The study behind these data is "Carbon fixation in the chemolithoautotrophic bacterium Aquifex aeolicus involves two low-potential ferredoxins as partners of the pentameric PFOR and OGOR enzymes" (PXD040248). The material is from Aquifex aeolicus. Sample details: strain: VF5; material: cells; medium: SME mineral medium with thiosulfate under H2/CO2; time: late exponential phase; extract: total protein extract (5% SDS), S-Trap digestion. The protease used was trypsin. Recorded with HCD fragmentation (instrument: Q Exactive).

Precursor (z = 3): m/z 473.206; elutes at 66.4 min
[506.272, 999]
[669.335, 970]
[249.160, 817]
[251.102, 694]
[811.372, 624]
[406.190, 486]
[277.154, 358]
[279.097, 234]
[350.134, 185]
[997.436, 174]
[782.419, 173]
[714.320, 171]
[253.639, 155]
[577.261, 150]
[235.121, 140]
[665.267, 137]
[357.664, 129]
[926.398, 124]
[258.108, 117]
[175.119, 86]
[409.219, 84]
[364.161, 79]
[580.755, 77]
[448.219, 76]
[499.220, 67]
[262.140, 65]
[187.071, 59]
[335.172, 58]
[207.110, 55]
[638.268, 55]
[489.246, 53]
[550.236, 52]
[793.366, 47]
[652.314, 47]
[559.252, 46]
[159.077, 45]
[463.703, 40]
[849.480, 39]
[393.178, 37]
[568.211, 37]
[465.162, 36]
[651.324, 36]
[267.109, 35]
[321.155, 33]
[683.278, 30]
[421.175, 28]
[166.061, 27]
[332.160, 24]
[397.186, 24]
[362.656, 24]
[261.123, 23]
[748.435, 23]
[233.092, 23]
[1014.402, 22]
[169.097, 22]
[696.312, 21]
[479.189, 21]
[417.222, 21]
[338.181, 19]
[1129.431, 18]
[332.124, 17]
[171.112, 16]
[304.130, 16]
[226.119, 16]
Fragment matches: 262.140 [y(2)+] | 448.219 [y(3)+] | 577.261 [y(4)+] | 714.320 [y(5)+] | 357.664 [y(5)++] | 811.372 [y(6)+] | 406.190 [y(6)++] | 926.398 [y(7)+] | 463.703 [y(7)++] | 997.436 [y(8)+] | 499.220 [y(8)++] | 580.755 [y(9)++] | 638.268 [y(10)++] | 258.108 [b(3)+] | 421.175 [b(4)+] | 559.252 [y(4)-H2O+] | 696.312 [y(5)-H2O+] | 793.366 [y(6)-H2O+] | 397.186 [y(6)-H2O++] | 665.267 [y(11)-NH3++] | 393.178 [a(4)+] | 350.134 [int. ADY] | 364.161 [int. PHE] | 465.162 [int. DYAD] | 479.189 [int. DPHE] | 550.236 [int. PHEW] | 568.211 [int. HEWD]
Matches:
#1 AADYADPHEWDK, near certain
Matched intensity: 36%
Bond coverage: 9 of 11
Protein's organism: Aquifex aeolicus
Order taken from the database: D11-K12
Probably co-isolated: YLYPAYR (2+, m/z 473.25): 175.119 [y(1)+] | 277.154 [b(2)+] | 338.181 [y(2)+] | 409.219 [y(3)+] | 506.272 [y(4)+] | 669.335 [y(5)+] | 782.419 [y(6)+]